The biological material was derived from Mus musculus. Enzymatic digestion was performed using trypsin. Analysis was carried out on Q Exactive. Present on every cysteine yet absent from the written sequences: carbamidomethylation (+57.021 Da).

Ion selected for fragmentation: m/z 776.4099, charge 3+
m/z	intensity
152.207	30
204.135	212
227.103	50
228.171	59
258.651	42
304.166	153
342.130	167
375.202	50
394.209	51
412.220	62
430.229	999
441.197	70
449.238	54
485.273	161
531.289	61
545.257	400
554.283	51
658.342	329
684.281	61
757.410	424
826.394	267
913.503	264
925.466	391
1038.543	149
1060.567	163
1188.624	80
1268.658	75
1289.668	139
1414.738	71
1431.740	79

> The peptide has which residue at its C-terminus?
Lysine (K)

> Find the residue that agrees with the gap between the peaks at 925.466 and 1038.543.
The two peaks differ by 113.077; this matches leucine or isoleucine (L/I), residue mass 113.084.

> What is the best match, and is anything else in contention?
  LKGADPEDVITGAFK(+27.99)VLDPEGK, probability 0.90

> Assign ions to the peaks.
204.135  y2
227.103  int PE
304.166  int FK(+27.99)
342.130  int DPE
375.202  int AFK(+27.99)
412.220  y4-H2O
430.229  y4
441.197  int PEDV
485.273  b5
545.257  y5
554.283  int PEDVI
658.342  y6
757.410  y7
826.394  b8
913.503  y8
925.466  b9
1038.543  b10
1060.567  y9
1188.624  y11
1289.668  y12
1414.738  b14

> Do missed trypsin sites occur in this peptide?
1, after K2.

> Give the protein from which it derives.
Myosin regulatory light chain 11 (Myl11, P97457), residues 91 to 112; number of other genes with the same peptide: 1.

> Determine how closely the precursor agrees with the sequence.
The theoretical m/z is 776.4092, which gives an error of +1.0 ppm.